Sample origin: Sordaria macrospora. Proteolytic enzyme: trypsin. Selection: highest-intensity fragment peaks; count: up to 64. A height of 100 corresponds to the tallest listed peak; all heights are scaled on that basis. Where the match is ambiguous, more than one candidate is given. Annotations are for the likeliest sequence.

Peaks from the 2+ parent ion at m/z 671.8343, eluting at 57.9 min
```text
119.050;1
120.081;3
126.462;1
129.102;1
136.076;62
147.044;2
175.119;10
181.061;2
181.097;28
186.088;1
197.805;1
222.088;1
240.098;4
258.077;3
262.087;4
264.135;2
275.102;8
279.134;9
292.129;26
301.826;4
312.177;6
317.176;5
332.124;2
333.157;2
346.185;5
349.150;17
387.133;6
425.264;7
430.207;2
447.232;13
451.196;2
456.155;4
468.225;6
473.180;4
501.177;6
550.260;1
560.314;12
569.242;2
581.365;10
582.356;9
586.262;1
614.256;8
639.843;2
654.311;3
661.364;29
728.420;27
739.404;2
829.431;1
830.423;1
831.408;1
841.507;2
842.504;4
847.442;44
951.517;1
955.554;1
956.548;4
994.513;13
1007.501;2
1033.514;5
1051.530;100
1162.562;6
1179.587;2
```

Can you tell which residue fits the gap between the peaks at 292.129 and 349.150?
Observed 57.021, residue mass 57.021, matched to glycine (G).

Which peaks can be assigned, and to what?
[(120.081, "imm(F)"), (136.076, "imm(Y)"), (175.119, "y1"), (186.088, "QG internal"), (264.135, "a2"), (275.102, "b2-NH3"), (292.129, "b2"), (332.124, "b3-NH3"), (333.157, "QGF internal"), (346.185, "y3"), (349.150, "b3"), (430.207, "y4-NH3"), (447.232, "y4"), (560.314, "y5"), (661.364, "y6"), (829.431, "y7-H2O"), (830.423, "y7-NH3"), (847.442, "y7"), (994.513, "y8"), (1033.514, "y9-H2O"), (1051.530, "y9"), (1162.562, "y10-NH3"), (1179.587, "y10")]

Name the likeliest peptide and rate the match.
  YQGFWTLTGNR	99%